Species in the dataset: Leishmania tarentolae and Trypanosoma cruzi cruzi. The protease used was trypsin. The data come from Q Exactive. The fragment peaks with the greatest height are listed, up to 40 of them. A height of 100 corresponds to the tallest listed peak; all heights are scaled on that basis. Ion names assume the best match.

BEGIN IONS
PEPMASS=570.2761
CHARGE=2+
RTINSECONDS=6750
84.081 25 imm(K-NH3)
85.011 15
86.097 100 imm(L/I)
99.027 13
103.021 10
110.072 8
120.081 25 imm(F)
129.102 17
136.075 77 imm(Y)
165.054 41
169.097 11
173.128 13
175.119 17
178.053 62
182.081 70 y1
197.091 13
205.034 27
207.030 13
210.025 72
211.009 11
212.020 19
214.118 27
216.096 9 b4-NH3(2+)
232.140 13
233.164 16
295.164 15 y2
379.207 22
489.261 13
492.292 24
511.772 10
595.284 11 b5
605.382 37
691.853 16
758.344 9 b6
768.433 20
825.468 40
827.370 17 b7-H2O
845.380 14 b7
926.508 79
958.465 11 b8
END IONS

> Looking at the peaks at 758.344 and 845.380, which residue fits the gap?
It works out to 87.036, which fits serine (S) (residue mass 87.032).

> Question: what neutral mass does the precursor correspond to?
1138.538 Da, from (m/z − 1.00728) × 2.

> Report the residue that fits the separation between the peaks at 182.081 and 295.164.
The interval measures 113.083 and matches leucine or isoleucine (L/I), residue mass 113.084.

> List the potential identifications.
KMTSFYSLY [0.99]

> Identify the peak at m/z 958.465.
Peak m/z 958.465 -> b8: the first 8 residues (KMTSFYSL), charge 1+.